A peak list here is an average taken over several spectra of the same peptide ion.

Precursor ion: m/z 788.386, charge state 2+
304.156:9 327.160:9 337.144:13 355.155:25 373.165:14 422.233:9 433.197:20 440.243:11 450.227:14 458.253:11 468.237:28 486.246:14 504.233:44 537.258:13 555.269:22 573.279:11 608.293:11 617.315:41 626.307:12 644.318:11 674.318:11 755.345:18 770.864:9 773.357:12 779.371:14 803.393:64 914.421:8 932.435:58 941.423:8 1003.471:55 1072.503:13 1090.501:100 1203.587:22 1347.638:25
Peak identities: 304.156: y2; 355.155: b4-H2O; 373.165: b4; 433.197: y3; 458.253: a5; 468.237: b5-H2O; 486.246: b5; 504.233: y4; 555.269: b6-H2O; 573.279: b6; 617.315: y5; 626.307: b7-H2O; 644.318: b7; 674.318: y12²⁺; 755.345: b8-H2O; 773.357: b8; 779.371: parent-H2O²⁺; 803.393: y6; 914.421: y7-H2O; 932.435: y7; 941.423: b9-H2O; 1003.471: y8; 1072.503: b10; 1090.501: y9; 1203.587: y10; 1347.638: y12
Peptide matches:
- EVGSLSAEWLAEER	99%
Modifications: none
Chemical formula: C68H106N18O25

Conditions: The analysed material came from Zea mays. Fragmentation: CID.